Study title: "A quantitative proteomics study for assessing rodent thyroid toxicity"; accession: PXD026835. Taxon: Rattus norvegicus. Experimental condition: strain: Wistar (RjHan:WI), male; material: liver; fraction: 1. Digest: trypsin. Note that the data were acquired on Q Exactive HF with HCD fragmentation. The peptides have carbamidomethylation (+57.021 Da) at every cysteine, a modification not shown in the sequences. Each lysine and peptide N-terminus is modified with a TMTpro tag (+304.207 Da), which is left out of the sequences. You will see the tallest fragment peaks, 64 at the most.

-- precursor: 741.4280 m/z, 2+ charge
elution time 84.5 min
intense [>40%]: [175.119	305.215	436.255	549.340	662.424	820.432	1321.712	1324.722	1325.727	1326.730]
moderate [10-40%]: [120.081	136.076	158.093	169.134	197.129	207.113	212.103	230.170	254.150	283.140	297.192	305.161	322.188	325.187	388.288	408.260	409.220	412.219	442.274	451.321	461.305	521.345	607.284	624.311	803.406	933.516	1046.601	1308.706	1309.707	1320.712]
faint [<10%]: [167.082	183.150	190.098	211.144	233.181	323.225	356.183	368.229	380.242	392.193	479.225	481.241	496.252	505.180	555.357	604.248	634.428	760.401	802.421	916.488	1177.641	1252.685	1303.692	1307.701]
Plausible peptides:
1. MLLHQRSHR: 0.90
Modifications: only the fixed ones | Elemental formula: C57[13C]7H109N21[15N]2O15S | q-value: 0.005 | Observed mass: 1480.841 Da
Explained peaks: 436.255: b1, 305.215: cleaved tag, 662.424: b3, 549.340: b2, 820.432: y6, 175.119: y1, 803.406: y6-NH3, 408.260: a1, 933.516: y7, 1046.601: y8, 158.093: y1-NH3, 521.345: a2, 802.421: y6-H2O, 916.488: y7-NH3, 634.428: a3